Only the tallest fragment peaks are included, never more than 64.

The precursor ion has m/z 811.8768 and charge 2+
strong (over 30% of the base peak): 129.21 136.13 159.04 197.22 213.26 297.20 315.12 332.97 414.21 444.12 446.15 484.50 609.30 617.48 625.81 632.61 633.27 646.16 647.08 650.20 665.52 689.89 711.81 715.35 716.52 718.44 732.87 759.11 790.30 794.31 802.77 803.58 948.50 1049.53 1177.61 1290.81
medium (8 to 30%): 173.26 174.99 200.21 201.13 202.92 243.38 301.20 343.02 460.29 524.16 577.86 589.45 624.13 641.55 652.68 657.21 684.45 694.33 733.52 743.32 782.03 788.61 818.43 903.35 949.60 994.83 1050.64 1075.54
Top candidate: [+43.0058]-DSSLKTWEGDQWK, 0.85
Mods: carbamylation on the N-terminus
Formula: C71H103N19O25
Calculated mass: 1621.7373 Da
Explained intensity: 28%
Cleavages seen: 6 of 12
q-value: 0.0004
Neutral mass: 1621.739 Da
Peak identities: 315.12 = b3-H2O+ or y2-H2O+; 948.50 = y7+; 732.87 = y12++; 1177.61 = y9+; 633.27 = y5+; 1049.53 = y8+; 646.16 = y10++ or b11++; 446.15 = b4+; 129.21 = y1-H2O+; 802.77 = precursor-H2O++; 1290.81 = y10+; 949.60 = y7+ M+1; 589.45 = y9++; 1050.64 = y8+ M+1

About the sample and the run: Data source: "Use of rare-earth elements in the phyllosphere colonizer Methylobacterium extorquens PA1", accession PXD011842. The sample is from Methylorubrum extorquens PA1. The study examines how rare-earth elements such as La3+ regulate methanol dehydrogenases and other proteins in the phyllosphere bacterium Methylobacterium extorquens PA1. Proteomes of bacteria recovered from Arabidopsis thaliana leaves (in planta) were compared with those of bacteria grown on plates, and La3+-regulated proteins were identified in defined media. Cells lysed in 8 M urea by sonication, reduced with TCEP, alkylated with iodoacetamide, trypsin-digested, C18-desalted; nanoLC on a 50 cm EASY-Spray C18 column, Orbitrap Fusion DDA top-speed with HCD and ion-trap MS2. Conditions of this sample: strain: PA1; material: bacterial cells. Proteins were proteolysed with trypsin. Tandem mass spectra were obtained on Orbitrap Fusion by means of HCD fragmentation. Low-resolution MS/MS; allow 0.5 m/z on fragment masses.